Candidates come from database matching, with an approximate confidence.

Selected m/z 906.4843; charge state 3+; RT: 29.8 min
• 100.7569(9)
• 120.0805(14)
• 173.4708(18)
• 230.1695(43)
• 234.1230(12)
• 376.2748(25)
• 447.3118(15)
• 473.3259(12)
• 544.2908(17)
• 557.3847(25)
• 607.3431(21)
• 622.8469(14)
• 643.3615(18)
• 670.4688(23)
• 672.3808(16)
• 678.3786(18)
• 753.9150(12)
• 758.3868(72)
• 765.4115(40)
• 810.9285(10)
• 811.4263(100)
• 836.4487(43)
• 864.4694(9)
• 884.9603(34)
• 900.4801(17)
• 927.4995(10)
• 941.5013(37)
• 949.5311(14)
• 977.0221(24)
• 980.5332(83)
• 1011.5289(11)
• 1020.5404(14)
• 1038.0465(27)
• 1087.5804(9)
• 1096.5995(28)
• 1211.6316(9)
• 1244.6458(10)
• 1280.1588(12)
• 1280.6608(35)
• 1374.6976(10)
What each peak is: 376.2748 (y1) | 447.3118 (y2) | 607.3431 (y3) | 678.3786 (y4) | 765.4115 (y5) | 836.4487 (y6) | 949.5311 (y7) | 1096.5995 (y8) | 1211.6316 (y9) | 1374.6976 (y10) | 980.5332 (y13 2+) | 1038.0465 (y14 2+) | 1087.5804 (y15 2+) | 544.2908 (b3) | 643.3615 (b4) | 758.3868 (b5) | 622.8469 (b7 2+) | 672.3808 (b8 2+) | 753.9150 (b9 2+) | 811.4263 (b10 2+) | 884.9603 (b11 2+) | 941.5013 (b12 2+) | 977.0221 (b13 2+) | 1020.5404 (b14 2+) | 1011.5289 (b14-H2O 2+) | 900.4801 (precursor-H2O 3+) | 120.0805 (imm(F)) | 230.1695 (cleaved tag)
Rank 1: (tmt)-ANEVN(deam)K(tmt)EVYDFLASAC(cam)AK(tmt)
Confidence in the match: 0.99
Mods: a TMT 6/10/11-plex tag on the N-terminus, deamidation on N5, a TMT 6/10/11-plex tag on K6, carbamidomethylation on C16 and a TMT 6/10/11-plex tag on K18
Theoretical neutral mass: 2716.4351 Da
Precursor mass error: -1.5 ppm
Intensity explained: 81%
Source protein: Aconitate hydratase, mitochondrial (CTHT_0048840, G0SB45)
Order taken from the database: A1-E3, K6-E7

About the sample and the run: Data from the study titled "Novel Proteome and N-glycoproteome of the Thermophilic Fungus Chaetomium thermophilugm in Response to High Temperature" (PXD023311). Species of origin: Thermochaetoides thermophila. Proteolysis was carried out with trypsin. Recorded with HCD fragmentation (instrument: Q Exactive Plus).